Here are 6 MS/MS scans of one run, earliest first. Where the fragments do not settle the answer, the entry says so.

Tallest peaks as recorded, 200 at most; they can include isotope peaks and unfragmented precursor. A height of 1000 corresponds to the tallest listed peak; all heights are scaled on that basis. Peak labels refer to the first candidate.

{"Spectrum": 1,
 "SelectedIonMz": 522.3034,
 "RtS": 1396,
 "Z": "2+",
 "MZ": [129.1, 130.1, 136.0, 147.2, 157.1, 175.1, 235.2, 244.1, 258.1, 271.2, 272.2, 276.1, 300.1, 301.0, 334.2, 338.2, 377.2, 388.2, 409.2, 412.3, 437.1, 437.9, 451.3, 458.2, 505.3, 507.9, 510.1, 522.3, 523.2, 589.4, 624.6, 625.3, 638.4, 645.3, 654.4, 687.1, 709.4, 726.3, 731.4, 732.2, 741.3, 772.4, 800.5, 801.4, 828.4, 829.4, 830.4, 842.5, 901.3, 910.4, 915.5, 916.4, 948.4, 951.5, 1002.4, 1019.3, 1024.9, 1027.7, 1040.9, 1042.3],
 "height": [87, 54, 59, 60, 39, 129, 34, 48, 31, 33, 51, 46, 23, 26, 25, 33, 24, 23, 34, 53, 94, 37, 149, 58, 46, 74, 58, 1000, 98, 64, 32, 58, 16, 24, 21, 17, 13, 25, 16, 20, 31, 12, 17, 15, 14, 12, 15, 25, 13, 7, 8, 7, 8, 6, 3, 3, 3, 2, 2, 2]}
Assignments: 175.1 (y1 +R) | 338.2 (y2 +Y) | 437.1 (y3 +V) | 276.1 (y4^2+ +L) | 687.1 (y5 +H) | 800.5 (y6 +L) | 915.5 (y7 +D) | 458.2 (y7^2+) | 244.1 (b2 +KD) | 157.1 (y1-H2O) | 589.4 (b5-H2O) | 136.0 (imm Y)
ID: KDLHLVYR
P(correct): 0.95
Alternatives: none in contention
Modifications: none
Chemical formula: C48H78N14O12
Mass error: -0.1 ppm
Source protein: Uncharacterized protein LOC108703909 (LOC108703909, A0A8J1LQL4)
Organism: Xenopus laevis

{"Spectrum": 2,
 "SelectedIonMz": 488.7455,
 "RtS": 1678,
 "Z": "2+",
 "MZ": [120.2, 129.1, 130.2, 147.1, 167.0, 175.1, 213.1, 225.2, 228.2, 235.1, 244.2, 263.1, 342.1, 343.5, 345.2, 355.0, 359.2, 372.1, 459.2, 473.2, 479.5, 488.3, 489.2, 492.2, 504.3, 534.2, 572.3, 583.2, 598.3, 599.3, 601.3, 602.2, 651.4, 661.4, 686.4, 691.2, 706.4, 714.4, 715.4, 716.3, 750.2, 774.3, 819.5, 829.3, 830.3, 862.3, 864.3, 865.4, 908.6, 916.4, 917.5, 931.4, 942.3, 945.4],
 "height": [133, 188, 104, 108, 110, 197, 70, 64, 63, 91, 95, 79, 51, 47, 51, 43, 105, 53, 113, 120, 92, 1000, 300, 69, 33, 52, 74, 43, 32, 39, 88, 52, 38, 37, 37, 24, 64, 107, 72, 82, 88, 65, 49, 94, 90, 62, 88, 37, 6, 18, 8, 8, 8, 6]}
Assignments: 175.1 (y1 +R) | 359.2 (y3 +PS) | 473.2 (y4 +N) | 601.3 (y5 +Q) | 714.4 (y6 +L) | 829.3 (y7 +D) | 263.1 (b2 +FD) | 504.3 (b4 +LQ) | 342.1 (y3-NH3) | 583.2 (y5-H2O) | 235.1 (a2) | 479.5 (p-H2O^2+)
ID: FDLQNPSR
P(correct): 0.98
Alternatives: none in contention
Modifications: none
Chemical formula: C42H65N13O14
Mass error: -1.0 ppm

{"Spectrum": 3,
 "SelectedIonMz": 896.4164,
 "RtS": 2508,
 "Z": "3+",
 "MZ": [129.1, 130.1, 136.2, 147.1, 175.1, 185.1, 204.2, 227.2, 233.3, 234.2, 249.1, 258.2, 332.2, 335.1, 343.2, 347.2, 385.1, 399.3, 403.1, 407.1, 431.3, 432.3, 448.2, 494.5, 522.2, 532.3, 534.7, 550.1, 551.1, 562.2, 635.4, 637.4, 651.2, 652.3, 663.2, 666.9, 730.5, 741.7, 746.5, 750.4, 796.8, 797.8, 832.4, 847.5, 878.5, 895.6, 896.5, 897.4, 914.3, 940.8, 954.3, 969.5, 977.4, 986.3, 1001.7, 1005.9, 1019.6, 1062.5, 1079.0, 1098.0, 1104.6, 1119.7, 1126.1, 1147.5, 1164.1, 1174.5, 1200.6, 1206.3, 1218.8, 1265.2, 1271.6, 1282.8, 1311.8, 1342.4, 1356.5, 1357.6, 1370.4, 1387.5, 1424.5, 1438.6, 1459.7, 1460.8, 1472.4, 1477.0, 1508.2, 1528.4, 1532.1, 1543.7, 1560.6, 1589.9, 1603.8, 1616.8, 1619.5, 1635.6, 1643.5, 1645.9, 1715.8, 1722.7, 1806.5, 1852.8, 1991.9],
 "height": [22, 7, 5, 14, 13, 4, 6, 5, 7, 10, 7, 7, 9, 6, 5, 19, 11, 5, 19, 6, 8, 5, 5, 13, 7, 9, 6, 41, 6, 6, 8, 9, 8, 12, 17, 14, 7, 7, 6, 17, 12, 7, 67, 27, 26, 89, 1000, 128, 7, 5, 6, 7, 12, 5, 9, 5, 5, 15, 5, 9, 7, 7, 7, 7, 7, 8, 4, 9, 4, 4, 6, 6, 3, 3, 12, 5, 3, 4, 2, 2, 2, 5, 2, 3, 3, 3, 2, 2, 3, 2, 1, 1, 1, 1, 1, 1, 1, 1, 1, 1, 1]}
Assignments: -
ID: no reliable match

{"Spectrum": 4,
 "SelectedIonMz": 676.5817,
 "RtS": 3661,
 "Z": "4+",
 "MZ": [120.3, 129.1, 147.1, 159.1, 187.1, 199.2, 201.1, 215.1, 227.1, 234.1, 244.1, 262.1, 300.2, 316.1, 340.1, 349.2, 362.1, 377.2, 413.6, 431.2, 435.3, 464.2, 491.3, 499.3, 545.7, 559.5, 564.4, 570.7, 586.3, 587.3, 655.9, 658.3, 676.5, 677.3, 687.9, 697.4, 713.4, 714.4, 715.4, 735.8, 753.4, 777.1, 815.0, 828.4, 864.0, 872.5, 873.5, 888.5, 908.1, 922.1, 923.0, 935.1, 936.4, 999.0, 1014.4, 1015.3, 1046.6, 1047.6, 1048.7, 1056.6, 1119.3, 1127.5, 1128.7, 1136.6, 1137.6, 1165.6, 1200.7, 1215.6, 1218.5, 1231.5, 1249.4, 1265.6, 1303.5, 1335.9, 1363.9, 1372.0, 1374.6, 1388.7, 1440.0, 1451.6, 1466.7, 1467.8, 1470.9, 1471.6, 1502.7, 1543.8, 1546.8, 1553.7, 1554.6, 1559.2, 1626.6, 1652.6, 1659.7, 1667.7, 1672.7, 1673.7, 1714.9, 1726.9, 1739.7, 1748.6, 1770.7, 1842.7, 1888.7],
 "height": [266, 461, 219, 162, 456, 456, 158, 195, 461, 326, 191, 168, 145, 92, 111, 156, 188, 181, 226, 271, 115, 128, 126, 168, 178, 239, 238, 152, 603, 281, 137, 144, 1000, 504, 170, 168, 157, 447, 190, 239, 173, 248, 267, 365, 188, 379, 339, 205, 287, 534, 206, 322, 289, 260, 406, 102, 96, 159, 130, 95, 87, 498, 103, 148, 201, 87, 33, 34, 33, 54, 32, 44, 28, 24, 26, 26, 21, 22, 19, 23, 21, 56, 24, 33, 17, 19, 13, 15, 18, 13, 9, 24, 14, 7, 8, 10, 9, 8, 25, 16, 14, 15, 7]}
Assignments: 147.1 (y1 +K) | 244.1 (y2 +P) | 201.1 (y3^2+ +R) | 499.3 (y4 +V) | 586.3 (y5 +S) | 714.4 (y6 +Q) | 687.9 (y12^2+) | 753.4 (y13^2+ +M) | 999.0 (y17^2+) | 815.0 (y21^3+) | 262.1 (b2 +NF) | 377.2 (b3 +D) | 872.5 (b15^2+) | 1842.7 (b16 +V) | 922.1 (b16^2+) | 735.8 (b19^3+ +FQS) | 129.1 (y1-H2O) | 697.4 (y6-NH3) | 1200.7 (y11-NH3) | 234.1 (a2) | 349.2 (a3) | 431.2 (y7^2+ or b4-NH3) | 120.3 (imm F) | 587.3 (y5 M+1) | 715.4 (y6 M+1)
ID: NFDAMKEYEAMREAGVFQSVRPK
P(correct): 0.99
Alternatives: none in contention
Modifications: none
Chemical formula: C118H183N33O36S2
Mass error: +1.2 ppm
Source protein: Cytochrome c oxidase subunit 6C (cox6c.S, Q6NTP3)
Organism: Xenopus laevis

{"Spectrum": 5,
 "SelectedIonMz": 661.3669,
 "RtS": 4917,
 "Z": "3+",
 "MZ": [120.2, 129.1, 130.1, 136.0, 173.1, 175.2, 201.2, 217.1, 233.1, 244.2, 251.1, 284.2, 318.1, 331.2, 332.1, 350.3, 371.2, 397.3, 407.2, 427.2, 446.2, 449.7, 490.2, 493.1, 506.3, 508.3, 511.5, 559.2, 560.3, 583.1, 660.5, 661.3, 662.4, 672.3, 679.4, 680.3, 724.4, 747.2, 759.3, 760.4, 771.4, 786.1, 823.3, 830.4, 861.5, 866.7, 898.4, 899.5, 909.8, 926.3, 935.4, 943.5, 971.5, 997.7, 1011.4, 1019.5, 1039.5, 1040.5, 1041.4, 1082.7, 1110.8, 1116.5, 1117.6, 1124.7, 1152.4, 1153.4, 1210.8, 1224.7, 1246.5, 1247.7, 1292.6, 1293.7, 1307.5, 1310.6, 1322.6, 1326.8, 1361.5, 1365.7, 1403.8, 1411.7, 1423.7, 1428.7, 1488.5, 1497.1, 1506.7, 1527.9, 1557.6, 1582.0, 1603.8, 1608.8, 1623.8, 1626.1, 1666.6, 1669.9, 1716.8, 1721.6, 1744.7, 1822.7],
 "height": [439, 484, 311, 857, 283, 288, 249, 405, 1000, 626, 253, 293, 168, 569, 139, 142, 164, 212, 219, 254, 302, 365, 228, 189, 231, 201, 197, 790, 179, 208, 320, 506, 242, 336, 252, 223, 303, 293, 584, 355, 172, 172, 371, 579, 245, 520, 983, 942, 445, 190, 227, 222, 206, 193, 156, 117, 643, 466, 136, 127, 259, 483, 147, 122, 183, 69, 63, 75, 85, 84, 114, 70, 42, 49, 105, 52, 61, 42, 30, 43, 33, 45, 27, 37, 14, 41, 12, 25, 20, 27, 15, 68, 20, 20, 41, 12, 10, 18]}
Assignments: 284.2 (y2 +HK) | 397.3 (y3 +L) | 866.7 (y8) | 997.7 (y9 +M) | 1110.8 (y10 +L) | 446.2 (y12^3+ +LL) | 1423.7 (y13 +S) | 935.4 (y17^2+) | 759.3 (b7) | 1116.5 (b10 +LLM) | 129.1 (y1-H2O) | 490.2 (y9-H2O^2+) | 493.1 (b9^2+ or y5-H2O) | 559.2 (b5 or b10^2+) | 760.4 (b7 M+1) | 1117.6 (b10 M+1)
ID: LVDCQSLLLMEILGGLHK
P(correct): 0.55
Alternatives: something unlisted - 0.45

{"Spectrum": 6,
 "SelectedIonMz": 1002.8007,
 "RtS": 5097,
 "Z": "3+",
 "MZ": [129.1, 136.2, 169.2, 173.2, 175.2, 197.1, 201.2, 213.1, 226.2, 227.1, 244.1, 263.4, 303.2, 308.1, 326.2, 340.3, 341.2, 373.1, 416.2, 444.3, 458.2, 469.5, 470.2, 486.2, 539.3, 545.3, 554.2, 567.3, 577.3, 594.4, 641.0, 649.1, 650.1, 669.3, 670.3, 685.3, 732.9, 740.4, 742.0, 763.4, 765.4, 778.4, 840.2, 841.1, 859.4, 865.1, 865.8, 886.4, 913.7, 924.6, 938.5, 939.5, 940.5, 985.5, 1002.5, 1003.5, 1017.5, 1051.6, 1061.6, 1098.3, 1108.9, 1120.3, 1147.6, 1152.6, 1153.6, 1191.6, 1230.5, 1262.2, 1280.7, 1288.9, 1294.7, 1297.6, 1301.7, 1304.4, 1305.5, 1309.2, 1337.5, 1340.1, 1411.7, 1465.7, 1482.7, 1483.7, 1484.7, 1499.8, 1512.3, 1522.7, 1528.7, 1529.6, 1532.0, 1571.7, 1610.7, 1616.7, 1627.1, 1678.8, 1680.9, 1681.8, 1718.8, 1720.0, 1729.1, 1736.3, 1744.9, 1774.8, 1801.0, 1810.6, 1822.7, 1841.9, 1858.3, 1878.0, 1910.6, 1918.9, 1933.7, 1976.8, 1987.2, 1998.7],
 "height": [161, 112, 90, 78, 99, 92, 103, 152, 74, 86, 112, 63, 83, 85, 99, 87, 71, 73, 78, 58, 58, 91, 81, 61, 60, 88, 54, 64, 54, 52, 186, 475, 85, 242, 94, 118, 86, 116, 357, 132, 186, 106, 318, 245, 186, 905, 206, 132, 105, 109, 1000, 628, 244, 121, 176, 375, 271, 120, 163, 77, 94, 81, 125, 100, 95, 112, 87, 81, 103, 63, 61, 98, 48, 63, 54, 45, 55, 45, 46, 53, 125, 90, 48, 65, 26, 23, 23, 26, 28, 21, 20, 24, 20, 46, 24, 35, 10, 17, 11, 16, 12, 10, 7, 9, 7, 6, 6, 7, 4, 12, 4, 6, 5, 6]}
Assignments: -
ID: no peptide assigned

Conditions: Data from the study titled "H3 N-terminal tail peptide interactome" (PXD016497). Taxonomy: Xenopus laevis. The sample: material: egg extract; extract: biotinylated H3.3 N-terminal tail peptide pull-down, streptavidin beads. Protease: trypsin. Instrument: Orbitrap Fusion; fragmentation: HCD. Fragment m/z values are accurate only to about 0.5.